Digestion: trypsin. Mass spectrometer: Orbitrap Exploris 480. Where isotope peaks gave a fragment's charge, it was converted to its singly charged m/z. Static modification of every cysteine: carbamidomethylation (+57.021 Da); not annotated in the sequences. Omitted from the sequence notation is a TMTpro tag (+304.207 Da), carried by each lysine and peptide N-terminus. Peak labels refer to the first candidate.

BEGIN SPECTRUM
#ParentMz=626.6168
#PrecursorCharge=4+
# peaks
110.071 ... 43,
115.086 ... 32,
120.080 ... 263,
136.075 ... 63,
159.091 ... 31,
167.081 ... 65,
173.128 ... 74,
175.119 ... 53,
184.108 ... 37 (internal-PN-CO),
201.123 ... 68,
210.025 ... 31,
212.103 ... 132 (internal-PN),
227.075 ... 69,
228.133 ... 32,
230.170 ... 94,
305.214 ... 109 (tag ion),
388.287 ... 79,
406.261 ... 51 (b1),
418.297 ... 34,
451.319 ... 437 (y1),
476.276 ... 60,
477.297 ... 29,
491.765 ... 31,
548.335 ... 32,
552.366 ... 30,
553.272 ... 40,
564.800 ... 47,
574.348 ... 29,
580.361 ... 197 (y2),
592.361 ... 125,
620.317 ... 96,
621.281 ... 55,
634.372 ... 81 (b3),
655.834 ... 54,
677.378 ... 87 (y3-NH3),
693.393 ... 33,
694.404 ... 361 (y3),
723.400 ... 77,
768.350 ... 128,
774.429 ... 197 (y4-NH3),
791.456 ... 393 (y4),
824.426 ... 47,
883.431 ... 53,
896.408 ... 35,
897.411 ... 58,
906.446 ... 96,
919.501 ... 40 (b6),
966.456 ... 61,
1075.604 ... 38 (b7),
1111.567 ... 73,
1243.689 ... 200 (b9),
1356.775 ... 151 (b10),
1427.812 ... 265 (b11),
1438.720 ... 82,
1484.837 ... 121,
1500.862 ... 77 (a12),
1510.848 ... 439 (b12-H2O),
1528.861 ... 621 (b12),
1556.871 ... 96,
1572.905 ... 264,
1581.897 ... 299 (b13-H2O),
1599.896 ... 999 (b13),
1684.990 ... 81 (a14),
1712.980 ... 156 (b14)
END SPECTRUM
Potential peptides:
1) TLDGIDRPAIATAIPNEK (prob. 99%)
Elemental formula: C98[13C]14H189N25[15N]4O34
Error: +3.1 ppm
Bond coverage: 13 of 17
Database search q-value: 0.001
Observed mass: 2502.438 Da